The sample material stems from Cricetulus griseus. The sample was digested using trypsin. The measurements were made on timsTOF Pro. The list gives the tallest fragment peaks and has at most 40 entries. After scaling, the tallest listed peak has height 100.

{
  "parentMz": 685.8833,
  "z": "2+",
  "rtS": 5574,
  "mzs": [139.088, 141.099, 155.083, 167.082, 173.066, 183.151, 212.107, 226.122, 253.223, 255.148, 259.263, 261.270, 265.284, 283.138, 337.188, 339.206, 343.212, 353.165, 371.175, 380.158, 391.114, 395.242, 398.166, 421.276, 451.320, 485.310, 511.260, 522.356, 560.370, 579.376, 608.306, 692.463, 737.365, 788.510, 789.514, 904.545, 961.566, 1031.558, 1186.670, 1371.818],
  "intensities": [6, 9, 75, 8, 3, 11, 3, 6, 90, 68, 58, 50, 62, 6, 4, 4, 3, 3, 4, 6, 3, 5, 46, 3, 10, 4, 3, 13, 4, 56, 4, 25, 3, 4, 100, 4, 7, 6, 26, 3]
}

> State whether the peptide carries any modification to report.
Yes, report acetylation on the N-terminus and a TMTpro tag on K12.

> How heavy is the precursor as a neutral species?
Computed: 1369.752 Da. Method: (m/z − 1.00728) × 2.

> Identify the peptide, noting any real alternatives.
  [+42.0106]-AAPGAGDPLGAK[+304.2071] (secure)

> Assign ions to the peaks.
* 167.082 = b2-H2O
* 283.138 = internal-PGAG
* 398.166 = internal-PGAGD
* 451.320 = y1
* 522.356 = y2
* 579.376 = y3
* 692.463 = y4
* 789.514 = y5
* 904.545 = y6
* 961.566 = y7
* 1186.670 = y10

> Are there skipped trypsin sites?
There are none.